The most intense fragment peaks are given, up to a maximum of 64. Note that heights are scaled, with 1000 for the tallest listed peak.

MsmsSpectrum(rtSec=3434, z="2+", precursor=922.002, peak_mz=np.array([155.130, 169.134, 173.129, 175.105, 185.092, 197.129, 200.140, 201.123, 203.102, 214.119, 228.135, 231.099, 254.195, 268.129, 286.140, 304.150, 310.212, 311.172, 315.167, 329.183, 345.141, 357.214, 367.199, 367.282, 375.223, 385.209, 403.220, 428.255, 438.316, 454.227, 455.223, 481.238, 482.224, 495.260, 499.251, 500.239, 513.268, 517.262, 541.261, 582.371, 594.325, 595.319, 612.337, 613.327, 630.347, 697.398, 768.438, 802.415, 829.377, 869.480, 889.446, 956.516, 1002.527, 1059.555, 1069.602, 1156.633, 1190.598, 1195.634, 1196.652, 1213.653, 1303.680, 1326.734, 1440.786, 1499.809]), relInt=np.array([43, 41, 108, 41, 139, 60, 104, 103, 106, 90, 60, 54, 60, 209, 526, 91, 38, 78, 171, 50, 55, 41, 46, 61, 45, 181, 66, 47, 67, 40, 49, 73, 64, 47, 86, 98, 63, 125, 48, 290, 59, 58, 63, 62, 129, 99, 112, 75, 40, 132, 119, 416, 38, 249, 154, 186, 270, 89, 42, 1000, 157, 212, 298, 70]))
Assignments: {"155.130": "y1 +K(+8)", "254.195": "y2 +V", "367.282": "y3 +L", "438.316": "y4 +A", "582.371": "y6 +GS", "697.398": "y7 +D", "768.438": "y8 +A", "869.480": "y9 +T", "956.516": "y10 +S", "1069.602": "y11 +I", "1156.633": "y12 +S", "1213.653": "y13 +G", "1326.734": "y14 +I", "1440.786": "y15 +N", "203.102": "b2 +TT", "304.150": "b3 +T", "403.220": "b4 +V", "517.262": "b5 +N", "630.347": "b6 +I", "1195.634": "y13-H2O", "185.092": "b2-H2O", "286.140": "b3-H2O", "385.209": "b4-H2O", "499.251": "b5-H2O", "500.239": "b5-NH3", "612.337": "b6-H2O", "613.327": "b6-NH3", "175.105": "a2", "375.223": "a4", "173.129": "internal TV-CO", "200.140": "internal NI-CO", "201.123": "internal TV", "214.119": "internal VN", "228.135": "internal NI", "315.167": "internal TVN", "329.183": "internal GSAL", "345.141": "internal TADG"}
Top candidate: TTTVNIGSISTADGSALVK(+8)
Certainty: very high, 99%
Modifications: a heavy SILAC label on K19; Formula: C71[13C]6H135N19[15N]2O30; Calculated mass: 1841.9826 Da; Matched intensity: 72%; Bonds covered: 16 of 18; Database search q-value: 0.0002; From protein: Exosome complex component RRP43 (EXOSC8, Q96B26); Position in protein: 34-52; Species: Homo sapiens; Residues the ladder does not order: G14-S15

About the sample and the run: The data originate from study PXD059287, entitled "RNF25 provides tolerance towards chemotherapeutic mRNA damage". Sampled organism(s): Homo sapiens. The sample: strain: HAP1; material: cells; dose: 5 µM; time: 4 hours; extract: diGly (ubiquitin remnant) peptide enrichment. Digest: trypsin. The fragmentation method was HCD, and the measurements were made on Q Exactive Plus.